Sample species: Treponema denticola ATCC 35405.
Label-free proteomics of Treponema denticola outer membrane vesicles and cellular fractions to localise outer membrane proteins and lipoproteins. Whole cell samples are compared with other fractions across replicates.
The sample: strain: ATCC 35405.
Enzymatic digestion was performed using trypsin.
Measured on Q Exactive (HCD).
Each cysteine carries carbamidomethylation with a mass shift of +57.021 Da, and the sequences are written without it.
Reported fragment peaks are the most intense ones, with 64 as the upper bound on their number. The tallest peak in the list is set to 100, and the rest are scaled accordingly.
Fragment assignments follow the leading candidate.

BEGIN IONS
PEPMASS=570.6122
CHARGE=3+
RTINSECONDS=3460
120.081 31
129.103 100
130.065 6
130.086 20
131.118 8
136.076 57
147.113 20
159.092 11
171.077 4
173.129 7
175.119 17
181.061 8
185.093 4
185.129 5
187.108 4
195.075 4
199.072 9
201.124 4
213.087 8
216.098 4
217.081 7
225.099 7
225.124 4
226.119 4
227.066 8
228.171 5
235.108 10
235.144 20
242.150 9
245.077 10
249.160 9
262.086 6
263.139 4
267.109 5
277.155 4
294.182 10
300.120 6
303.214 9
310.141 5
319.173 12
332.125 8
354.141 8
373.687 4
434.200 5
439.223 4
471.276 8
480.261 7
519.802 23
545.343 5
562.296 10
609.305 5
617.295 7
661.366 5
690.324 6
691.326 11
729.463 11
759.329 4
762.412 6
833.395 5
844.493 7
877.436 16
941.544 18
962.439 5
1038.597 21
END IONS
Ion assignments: 147.113 -> y1, 294.182 -> y2, 480.261 -> y3, 609.305 -> y4, 373.687 -> y5^2+, 833.395 -> y6, 962.439 -> y7, 245.077 -> b2, 877.436 -> b7, 439.223 -> b7^2+, 129.103 -> y1-18, 130.086 -> y1-17, 277.155 -> y2-17, 227.066 -> b2-18, 617.295 -> b5-18, 217.081 -> a2, 354.141 -> internal ESH, 120.081 -> immonium F, 136.076 -> immonium Y, 159.092 -> immonium W
Sequence: EDVKYLESHEWFK
Certainty: 0.99
Could also be: -
Chemical formula: C80H112N18O24; Calculated mass: 1708.8097 Da; Mass error: +3.0 ppm; Explained intensity: 49%; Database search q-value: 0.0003; Protein's organism: Treponema denticola; Observed mass: 1708.815 Da; Residues whose order the peaks leave open: E1-D2, V3-L6